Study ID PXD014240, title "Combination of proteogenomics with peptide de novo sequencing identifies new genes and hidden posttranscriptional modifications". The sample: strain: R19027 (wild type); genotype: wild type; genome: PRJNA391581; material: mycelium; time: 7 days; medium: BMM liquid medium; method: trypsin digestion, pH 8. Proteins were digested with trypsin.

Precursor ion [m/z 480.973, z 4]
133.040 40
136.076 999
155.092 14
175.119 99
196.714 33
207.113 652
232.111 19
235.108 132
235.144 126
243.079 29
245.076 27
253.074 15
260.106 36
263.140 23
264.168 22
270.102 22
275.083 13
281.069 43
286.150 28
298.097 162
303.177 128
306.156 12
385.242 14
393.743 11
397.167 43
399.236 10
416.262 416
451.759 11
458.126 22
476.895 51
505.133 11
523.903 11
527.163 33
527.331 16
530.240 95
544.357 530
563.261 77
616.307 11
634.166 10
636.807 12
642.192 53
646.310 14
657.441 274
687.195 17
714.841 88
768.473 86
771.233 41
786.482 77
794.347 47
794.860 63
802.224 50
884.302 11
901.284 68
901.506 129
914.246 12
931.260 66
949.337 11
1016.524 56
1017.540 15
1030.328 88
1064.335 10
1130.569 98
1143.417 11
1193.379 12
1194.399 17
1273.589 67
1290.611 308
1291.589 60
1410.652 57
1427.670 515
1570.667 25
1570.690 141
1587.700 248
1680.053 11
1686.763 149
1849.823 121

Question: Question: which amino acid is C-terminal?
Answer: Arginine, written R.

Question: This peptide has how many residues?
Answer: 15 amino acid residues.

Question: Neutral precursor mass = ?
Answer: Taking the proton mass 1.00728 off the m/z and then multiplying by 4 gives 1919.863 Da.

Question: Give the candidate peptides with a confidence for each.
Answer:
- AYVC[Carbamidomethyl]HC[Carbamidomethyl]NDDEIKLQR (confidence 99%)

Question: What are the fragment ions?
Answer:
  175.119 y(1) +R
  303.177 y(2) +Q
  416.262 y(3) +L
  544.357 y(4) +K
  657.441 y(5) +I
  786.482 y(6) +E
  393.743 y(6) 2+
  901.506 y(7) +D
  1130.569 y(9) +ND
  1290.611 y(10) +C[Carbamidomethyl]
  1427.670 y(11) +H
  1587.700 y(12) +C[Carbamidomethyl]
  794.347 y(12) 2+
  1686.763 y(13) +V
  1849.823 y(14) +Y
  235.108 b(2) +AY
  286.150 y(2)-NH3
  399.236 y(3)-NH3
  527.331 y(4)-NH3
  264.168 y(4)-NH3 2+
  768.473 y(6)-H2O
  1273.589 y(10)-NH3
  636.807 y(10)-H2O 2+
  1410.652 y(11)-NH3
  1570.667 y(12)-NH3
  207.113 a(2)
  232.111 internal VC[Carbamidomethyl]-CO
  235.144 internal YV-CO
  245.076 internal DE
  260.106 internal VC[Carbamidomethyl]
  263.140 internal YV
  270.102 internal C[Carbamidomethyl]H-CO
  275.083 internal C[Carbamidomethyl]N
  298.097 internal C[Carbamidomethyl]H
  397.167 internal VC[Carbamidomethyl]H
  458.126 internal C[Carbamidomethyl]HC[Carbamidomethyl]
  505.133 internal C[Carbamidomethyl]NDD
  527.163 internal HC[Carbamidomethyl]ND
  136.076 imm Y